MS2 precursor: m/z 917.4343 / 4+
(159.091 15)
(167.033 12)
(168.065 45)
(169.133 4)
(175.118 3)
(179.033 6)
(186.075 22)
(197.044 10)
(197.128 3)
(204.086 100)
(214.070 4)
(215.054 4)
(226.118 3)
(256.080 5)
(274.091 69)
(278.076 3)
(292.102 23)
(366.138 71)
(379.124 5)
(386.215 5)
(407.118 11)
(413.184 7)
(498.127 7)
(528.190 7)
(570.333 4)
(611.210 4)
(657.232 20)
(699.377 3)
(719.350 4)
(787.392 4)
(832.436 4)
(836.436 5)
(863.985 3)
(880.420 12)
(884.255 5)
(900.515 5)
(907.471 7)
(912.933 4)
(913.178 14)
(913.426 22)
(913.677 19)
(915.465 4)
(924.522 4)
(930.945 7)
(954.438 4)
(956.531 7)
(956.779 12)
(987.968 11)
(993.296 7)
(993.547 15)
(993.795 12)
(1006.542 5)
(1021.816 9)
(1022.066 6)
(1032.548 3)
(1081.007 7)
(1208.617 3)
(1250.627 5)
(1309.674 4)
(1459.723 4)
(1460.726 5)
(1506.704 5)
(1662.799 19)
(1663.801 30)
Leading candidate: YFAHSILTVSEEEWNTGETYTCVVAHEALPNR, confident
Mods: none
Formula: C163H240N42O53S
Theoretical neutral mass: 3665.7097 Da
Mass error: -0.4 ppm
Bonds covered: 17 of 31
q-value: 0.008
Observed mass: 3665.708 Da
Fragment assignments: 159.091: Imm-W, 175.118: y1, 386.215: y3, 570.333: y5, 699.377: y6, 719.350: b6, 787.392: y14²⁺, 832.436: b7, 836.436: y7, 880.420: y16²⁺, 907.471: y8, 912.933: p-H2O⁴⁺, 913.178: p-NH3⁴⁺, 913.426: p-NH3⁴⁺ M+1, 913.677: p-NH3⁴⁺ M+2, 915.465: b8-H2O, 930.945: y17²⁺, 954.438: b16²⁺, 987.968: y18²⁺, 1006.542: y9, 1032.548: b9, 1081.007: y19²⁺, 1208.617: y11, 1309.674: y12, 1506.704: b13

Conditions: The sample: material: plasma. The sample was digested using trypsin. These are HCD spectra.